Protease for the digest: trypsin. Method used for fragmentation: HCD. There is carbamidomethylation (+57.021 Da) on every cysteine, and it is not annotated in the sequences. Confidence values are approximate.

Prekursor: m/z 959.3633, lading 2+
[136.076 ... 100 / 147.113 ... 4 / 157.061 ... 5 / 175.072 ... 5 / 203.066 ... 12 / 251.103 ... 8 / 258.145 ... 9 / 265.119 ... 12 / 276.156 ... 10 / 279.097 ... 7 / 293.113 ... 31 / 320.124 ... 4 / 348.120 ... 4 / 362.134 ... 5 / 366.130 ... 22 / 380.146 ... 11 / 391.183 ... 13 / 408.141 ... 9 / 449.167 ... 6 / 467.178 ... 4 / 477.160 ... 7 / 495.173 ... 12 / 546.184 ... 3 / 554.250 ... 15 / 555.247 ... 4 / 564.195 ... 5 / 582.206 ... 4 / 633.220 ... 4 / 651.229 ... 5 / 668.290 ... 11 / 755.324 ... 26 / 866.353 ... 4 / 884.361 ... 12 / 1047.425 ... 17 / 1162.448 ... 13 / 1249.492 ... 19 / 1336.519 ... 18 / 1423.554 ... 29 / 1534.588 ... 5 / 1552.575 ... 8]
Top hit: SDYESSSDYESNYDEK 0.99
Modifications: none; Monoisotopic mass: 1916.7072 Da; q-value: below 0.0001; Measured neutral mass: 1916.712 Da
Fragment ions: Imm-Y at 136.076 | y1 at 147.113 | a2 at 175.072 | b2 at 203.066 | internal DY-CO at 251.103 | y2-H2O at 258.145 | internal YE-CO at 265.119 | y2 at 276.156 | internal DY at 279.097 | internal YE at 293.113 | b3-H2O at 348.120 | internal YES-H2O at 362.134 | b3 at 366.130 | internal YES at 380.146 | y3 at 391.183 | internal DYE at 408.141 | a4 at 467.178 | b4-H2O at 477.160 | b4 at 495.173 | y4 at 554.250 | b5-H2O at 564.195 | b5 at 582.206 | b6-H2O at 651.229 | y5 at 668.290 | y6 at 755.324 | y7-H2O at 866.353 | y7 at 884.361 | y8 at 1047.425 | y9 at 1162.448 | y10 at 1249.492 | y11 at 1336.519 | y12 at 1423.554 | y13-H2O at 1534.588